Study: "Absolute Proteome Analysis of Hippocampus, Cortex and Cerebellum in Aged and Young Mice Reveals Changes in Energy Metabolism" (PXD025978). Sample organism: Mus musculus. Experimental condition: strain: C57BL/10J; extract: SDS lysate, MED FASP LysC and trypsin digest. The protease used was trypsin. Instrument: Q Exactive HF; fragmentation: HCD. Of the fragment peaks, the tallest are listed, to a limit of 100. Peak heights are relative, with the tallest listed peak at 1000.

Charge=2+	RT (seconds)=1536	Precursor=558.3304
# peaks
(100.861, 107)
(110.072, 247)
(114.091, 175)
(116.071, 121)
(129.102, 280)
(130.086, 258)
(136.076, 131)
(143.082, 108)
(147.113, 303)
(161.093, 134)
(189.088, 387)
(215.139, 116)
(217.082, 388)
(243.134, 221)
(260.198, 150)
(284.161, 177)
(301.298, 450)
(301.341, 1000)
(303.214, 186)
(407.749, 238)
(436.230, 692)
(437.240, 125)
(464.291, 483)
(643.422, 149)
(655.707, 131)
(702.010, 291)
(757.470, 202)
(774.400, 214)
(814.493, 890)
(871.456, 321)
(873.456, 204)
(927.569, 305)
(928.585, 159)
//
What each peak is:
129.102,y1-H2O
130.086,y1-NH3
147.113,y1
161.093,a2
189.088,b2
284.161,b3-H2O
303.214,y2
407.749,y7²⁺
464.291,y8²⁺
643.422,y5
757.470,y6
814.493,y7
927.569,y8
Interpretation: STIGNQVIRK
P(correct): 0.99
Mods: none
Molecular formula: C47H86N16O15
Calculated mass: 1114.6459 Da
Share of listed intensity explained: 43%
Bond coverage: 6 of 9
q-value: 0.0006
Source protein: Dynamin-3 (Dnm3, Q8BZ98)
Position in protein: 510-519
Observed mass: 1114.646 Da
Residues whose order the peaks leave open: S1-T2, Q6-I8